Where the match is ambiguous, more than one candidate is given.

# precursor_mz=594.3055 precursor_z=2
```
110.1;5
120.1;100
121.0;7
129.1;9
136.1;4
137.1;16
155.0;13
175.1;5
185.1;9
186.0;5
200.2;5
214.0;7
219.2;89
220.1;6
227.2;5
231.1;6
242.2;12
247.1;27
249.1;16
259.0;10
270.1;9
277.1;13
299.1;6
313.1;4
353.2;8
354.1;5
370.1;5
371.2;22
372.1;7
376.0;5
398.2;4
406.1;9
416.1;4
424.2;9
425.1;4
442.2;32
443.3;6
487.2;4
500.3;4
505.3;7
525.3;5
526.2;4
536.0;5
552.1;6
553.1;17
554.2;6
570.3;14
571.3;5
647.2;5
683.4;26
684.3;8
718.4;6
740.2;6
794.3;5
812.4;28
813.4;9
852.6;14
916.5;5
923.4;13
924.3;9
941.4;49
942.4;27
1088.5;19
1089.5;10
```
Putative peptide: VFEELQATDK[+8.0142] - firm, 99%
Molecular formula: C46[13C]6H82N10[15N]2O19
Error: +0.3 ppm
Explained intensity: 70%
Backbone bonds with an ion: 9 of 9
Observed mass: 1186.596 Da
Peak labels: 120.1 immonium F | 137.1 y1-H2O | 155.0 y1 | 219.2 a2 | 247.1 b2 | 270.1 y2 | 353.2 y3-H2O | 371.2 y3 | 372.1 y3 isotope | 376.0 b3 | 424.2 y4-H2O | 442.2 y4 | 443.3 y4 isotope | 487.2 b4-H2O | 505.3 b4 | 570.3 y5 | 571.3 y5 isotope | 683.4 y6 | 684.3 y6 isotope | 718.4 a6 | 812.4 y7 | 813.4 y7 isotope | 923.4 y8-H2O | 924.3 y8-H2O isotope | 941.4 y8 | 942.4 y8 isotope | 1088.5 y9 | 1089.5 y9 isotope

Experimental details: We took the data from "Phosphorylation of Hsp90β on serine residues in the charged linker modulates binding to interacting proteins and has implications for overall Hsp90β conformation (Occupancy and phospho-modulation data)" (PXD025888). The biological source of the sample is Homo sapiens. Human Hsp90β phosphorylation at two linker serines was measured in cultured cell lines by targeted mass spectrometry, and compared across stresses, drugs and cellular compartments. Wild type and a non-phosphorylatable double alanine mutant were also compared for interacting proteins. The instrument in this experiment was Orbitrap Fusion. Low-resolution MS/MS; allow 0.5 m/z on fragment masses.